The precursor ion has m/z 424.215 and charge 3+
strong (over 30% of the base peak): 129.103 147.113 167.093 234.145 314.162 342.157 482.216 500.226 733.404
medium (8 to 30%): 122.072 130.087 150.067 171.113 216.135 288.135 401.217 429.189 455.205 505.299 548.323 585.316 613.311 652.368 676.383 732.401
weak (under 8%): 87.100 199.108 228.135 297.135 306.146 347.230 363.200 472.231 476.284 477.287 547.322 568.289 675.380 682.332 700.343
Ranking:
1) [+42.0106]-LSADAFARYSK - 0.90
Modified residues: acetylation on the N-terminus; Theoretical neutral mass: 1269.6354 Da; Bonds covered: 6 of 10
What each peak is:
129.103	y1-H2O
130.087	y1-NH3
147.113	y1
199.108	y3++
216.135	y2-H2O
234.145	y2
314.162	b3
429.189	b4
472.231	a5
482.216	b5-H2O
500.226	b5
700.343	b7-H2O

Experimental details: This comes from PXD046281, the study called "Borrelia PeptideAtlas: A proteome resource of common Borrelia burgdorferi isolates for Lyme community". Sample source (organism): Borreliella burgdorferi. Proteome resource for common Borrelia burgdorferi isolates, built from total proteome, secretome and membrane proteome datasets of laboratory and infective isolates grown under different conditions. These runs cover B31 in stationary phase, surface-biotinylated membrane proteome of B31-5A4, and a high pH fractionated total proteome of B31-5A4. Conditions of this sample: run type: fraction series; strain: B31-5A4; extract: total proteome, high pH reversed-phase fractionation; fraction: fraction 1.